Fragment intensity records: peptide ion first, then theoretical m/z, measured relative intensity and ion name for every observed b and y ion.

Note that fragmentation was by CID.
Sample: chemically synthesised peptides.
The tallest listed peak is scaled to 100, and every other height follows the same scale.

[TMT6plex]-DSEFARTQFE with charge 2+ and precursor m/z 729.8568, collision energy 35
295.129 = 8% = y2
345.197 = 29% = b1
432.229 = 8% = b2
468.243 = 17% = b6 2+
518.767 = 3% = b7 2+
524.235 = 2% = y4
561.272 = 33% = b3
582.796 = 35% = b8 2+
656.330 = 100% = b9 2+
680.336 = 11% = y5
708.340 = 54% = b4
751.373 = 8% = y6
779.377 = 21% = b5
898.442 = 32% = y7
935.478 = 5% = b6
1027.484 = 6% = y8
1036.526 = 3% = b7
1114.516 = 49% = y9
1164.585 = 2% = b8

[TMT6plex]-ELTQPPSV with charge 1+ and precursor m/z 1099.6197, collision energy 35
359.213 = 5% = b1
399.224 = 5% = y4
472.297 = 8% = b2
573.345 = 13% = b3
701.403 = 100% = b4
798.456 = 7% = b5
982.541 = 7% = b7

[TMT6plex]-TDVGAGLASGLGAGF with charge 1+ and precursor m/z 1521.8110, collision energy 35
446.245 = 26% = b2
545.313 = 19% = b3
602.335 = 25% = b4
608.304 = 2% = y7
673.372 = 38% = b5
679.341 = 2% = y8
730.393 = 62% = b6
843.477 = 84% = b7
849.446 = 1% = y10
914.514 = 90% = b8
977.505 = 4% = y12
1001.547 = 46% = b9
1058.568 = 67% = b10
1076.573 = 5% = y13
1171.652 = 100% = b11
1191.600 = 1% = y14
1228.673 = 83% = b12
1299.711 = 96% = b13
1356.732 = 46% = b14

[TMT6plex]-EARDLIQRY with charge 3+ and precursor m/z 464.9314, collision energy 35
293.679 = 15% = b3 2+
351.193 = 54% = b4 2+
359.213 = 42% = b1
407.735 = 15% = b5 2+
430.250 = 8% = b2
517.791 = 100% = y8 2+
528.306 = 31% = b7 2+
579.325 = 15% = y4
692.409 = 19% = y5
807.436 = 8% = y6

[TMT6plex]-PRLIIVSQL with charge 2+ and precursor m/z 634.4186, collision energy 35
260.160 = 1% = y2
327.223 = 1% = b1
347.193 = 3% = y3
355.250 = 2% = b4 2+
411.792 = 3% = b5 2+
446.261 = 2% = y4
461.326 = 11% = b6 2+
471.311 = 3% = y8 2+
483.324 = 2% = b2
504.842 = 61% = b7 2+
568.871 = 100% = b8 2+
596.408 = 4% = b3
709.492 = 5% = b4
822.576 = 10% = b5
921.645 = 20% = b6
941.614 = 2% = y8
1008.677 = 7% = b7
1136.735 = 1% = b8

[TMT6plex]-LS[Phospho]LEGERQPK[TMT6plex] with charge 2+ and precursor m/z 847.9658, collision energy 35
343.254 = 21% = b1
376.276 = 33% = y1
472.280 = 7% = y6 2+
473.328 = 61% = y2
510.253 = 5% = b2
536.801 = 2% = y7 2+
593.343 = 6% = y8 2+
601.387 = 22% = y3
611.805 = 2% = b8 2+
623.337 = 2% = b3
660.332 = 9% = b9 2+
676.842 = 11% = y9 2+
752.379 = 49% = b4
757.488 = 69% = y4
809.401 = 16% = b5
886.531 = 6% = y5
938.443 = 28% = b6
943.552 = 100% = y6
1072.595 = 26% = y7
1094.544 = 16% = b7
1185.679 = 43% = y8
1222.603 = 34% = b8
1319.656 = 3% = b9
1352.677 = 5% = y9

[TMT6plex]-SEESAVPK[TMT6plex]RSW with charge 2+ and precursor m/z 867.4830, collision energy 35
317.202 = 5% = b1
446.245 = 21% = b2
448.230 = 4% = y3
451.774 = 4% = y5 2+
501.308 = 3% = y6 2+
536.827 = 1% = y7 2+
575.287 = 28% = b3
580.343 = 28% = y8 2+
643.871 = 9% = b8 2+
644.864 = 25% = y9 2+
662.319 = 20% = b4
709.385 = 5% = y10 2+
721.922 = 42% = b9 2+
733.357 = 58% = b5
765.438 = 19% = b10 2+
805.488 = 6% = y4
832.425 = 79% = b6
902.541 = 100% = y5
929.478 = 3% = b7
1001.609 = 22% = y6
1072.646 = 14% = y7
1159.678 = 44% = y8
1286.736 = 5% = b8
1288.721 = 20% = y9
1417.764 = 8% = y10

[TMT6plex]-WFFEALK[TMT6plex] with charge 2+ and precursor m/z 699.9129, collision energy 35
345.223 = 61% = y4 2+
376.276 = 85% = y1
416.250 = 73% = b1
418.758 = 1% = y5 2+
489.360 = 41% = y2
492.292 = 2% = y6 2+
560.397 = 76% = y3
563.318 = 65% = b2
689.440 = 36% = y4
710.386 = 22% = b3
836.508 = 72% = y5
839.429 = 67% = b4
910.466 = 35% = b5
983.576 = 100% = y6
1023.550 = 41% = b6

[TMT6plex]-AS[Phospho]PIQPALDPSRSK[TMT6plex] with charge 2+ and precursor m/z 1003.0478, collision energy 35
301.207 = 1% = b1
376.276 = 4% = y1
463.308 = 1% = y2
468.206 = 5% = b2
619.409 = 2% = y3
678.343 = 5% = b4
769.449 = 9% = y12 2+
803.494 = 100% = y5
806.401 = 19% = b5
815.414 = 6% = b13 2+
903.454 = 1% = b6
918.521 = 6% = y6
974.491 = 4% = b7
1031.605 = 1% = y7
1087.575 = 3% = b8
1199.695 = 24% = y9
1202.602 = 47% = b9
1327.753 = 4% = y10
1537.890 = 17% = y12

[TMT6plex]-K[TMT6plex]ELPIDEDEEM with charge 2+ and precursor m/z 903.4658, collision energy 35
520.349 = 11% = b5 2+
577.863 = 100% = b6 2+
587.428 = 7% = b1
642.384 = 14% = b7 2+
652.213 = 1% = y5
699.898 = 96% = b8 2+
716.471 = 21% = b2
764.419 = 51% = b9 2+
828.940 = 65% = b10 2+
829.555 = 70% = b3
926.608 = 1% = b4
977.377 = 14% = y8
1039.692 = 7% = b5
1090.461 = 5% = y9
1154.719 = 8% = b6
1283.761 = 2% = b7
1398.788 = 3% = b8
1527.831 = 2% = b9

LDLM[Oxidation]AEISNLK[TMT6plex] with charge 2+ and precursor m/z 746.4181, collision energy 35
229.118 = 5% = b2
342.202 = 4% = b3
376.276 = 89% = y1
402.263 = 2% = y5 2+
466.784 = 2% = y6 2+
489.360 = 33% = y2
560.275 = 16% = b5
575.821 = 16% = y8 2+
603.403 = 31% = y3
632.363 = 20% = y9 2+
689.317 = 47% = b6
690.435 = 100% = y4
802.401 = 33% = b7
803.519 = 70% = y5
889.434 = 20% = b8
932.561 = 27% = y6
1003.599 = 37% = y7
1116.561 = 47% = b10
1263.718 = 16% = y9

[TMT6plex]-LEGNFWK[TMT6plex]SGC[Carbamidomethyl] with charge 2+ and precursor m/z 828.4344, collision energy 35
343.254 = 100% = b1
472.297 = 48% = b2
529.318 = 12% = b3
643.361 = 35% = b4
657.311 = 3% = y9 2+
667.387 = 88% = b7 2+
680.360 = 46% = y4
710.903 = 69% = b8 2+
739.414 = 52% = b9 2+
790.430 = 43% = b5
866.439 = 45% = y5
976.509 = 23% = b6
1013.508 = 22% = y6
1127.551 = 13% = y7
1184.572 = 66% = y8
1313.615 = 44% = y9
1333.767 = 1% = b7

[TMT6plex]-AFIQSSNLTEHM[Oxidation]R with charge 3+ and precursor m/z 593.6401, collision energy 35
230.110 = 6% = y3 2+
322.154 = 3% = y2
448.276 = 9% = b2
459.213 = 15% = y3
502.235 = 6% = y8 2+
561.360 = 100% = b3
689.418 = 41% = b4
729.383 = 6% = b11 2+
739.856 = 6% = y12 2+
776.450 = 6% = b5
802.388 = 9% = y6
802.901 = 12% = b12 2+
863.482 = 6% = b6
916.431 = 3% = y7
977.525 = 9% = b7
1090.609 = 3% = b8

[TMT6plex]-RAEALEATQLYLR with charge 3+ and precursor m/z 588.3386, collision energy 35
175.119 = 5% = y1
193.639 = 3% = b1 2+
229.158 = 3% = b2 2+
288.203 = 6% = y2
293.679 = 24% = b3 2+
329.198 = 14% = b4 2+
386.271 = 25% = b1
397.232 = 2% = y6 2+
450.261 = 100% = b6 2+
451.266 = 31% = y3
457.308 = 2% = b2
485.780 = 50% = b7 2+
536.303 = 19% = b8 2+
564.350 = 38% = y4
600.333 = 59% = b9 2+
656.875 = 42% = b10 2+
657.388 = 43% = b4
692.409 = 26% = y5
738.406 = 44% = b11 2+
770.472 = 7% = b5
793.457 = 33% = y6
794.948 = 24% = b12 2+
864.494 = 33% = y7
899.515 = 9% = b6
970.552 = 6% = b7
993.536 = 13% = y8
1071.600 = 3% = b8
1106.620 = 3% = y9
1177.658 = 6% = y10
1199.658 = 2% = b9
1312.742 = 1% = b10